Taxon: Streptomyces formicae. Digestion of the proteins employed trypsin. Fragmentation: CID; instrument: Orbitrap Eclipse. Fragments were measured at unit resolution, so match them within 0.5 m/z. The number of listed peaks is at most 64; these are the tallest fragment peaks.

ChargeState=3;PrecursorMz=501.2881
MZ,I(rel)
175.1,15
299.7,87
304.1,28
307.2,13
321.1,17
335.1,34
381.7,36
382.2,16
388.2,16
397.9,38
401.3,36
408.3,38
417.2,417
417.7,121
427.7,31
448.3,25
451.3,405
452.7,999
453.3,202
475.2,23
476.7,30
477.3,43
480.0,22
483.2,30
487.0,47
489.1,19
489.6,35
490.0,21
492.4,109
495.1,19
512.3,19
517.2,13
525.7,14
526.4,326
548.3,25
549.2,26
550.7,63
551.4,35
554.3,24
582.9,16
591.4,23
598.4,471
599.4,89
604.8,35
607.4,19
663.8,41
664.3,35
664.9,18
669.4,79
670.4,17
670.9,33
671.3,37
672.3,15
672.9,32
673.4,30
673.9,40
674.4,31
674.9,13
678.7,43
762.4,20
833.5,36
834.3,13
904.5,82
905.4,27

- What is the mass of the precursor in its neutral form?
  Taking the proton mass 1.00728 off the m/z and then multiplying by 3 gives 1500.842 Da.

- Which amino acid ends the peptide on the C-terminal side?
  K, lysine.

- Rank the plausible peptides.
  - [+304.2071]-DEVNAAFK[+304.2071], high

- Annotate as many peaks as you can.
    299.7 y2^2
  408.3 b5-H2O^2
  417.2 b5^2
  451.3 y1
  452.7 b6^2
  477.3 y6^2
  526.4 b7^2
  598.4 y2
  599.4 y2 M+1
  669.4 y3
  670.4 y3 M+1
  762.4 b4
  833.5 b5
  834.3 b5 M+1
  904.5 b6
  905.4 b6 M+1

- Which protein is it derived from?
  NAD-dependent glyceraldehyde-3-phosphate dehydrogenase (KY5_1871c, A0A291Q5A1), residues 256 to 263.

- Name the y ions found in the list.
  y1, y2, y3 and y6.

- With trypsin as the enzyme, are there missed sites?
  There are none.

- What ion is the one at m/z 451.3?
  The annotation at m/z 451.3 is y1, which stands for the last residue (K), charge 1+.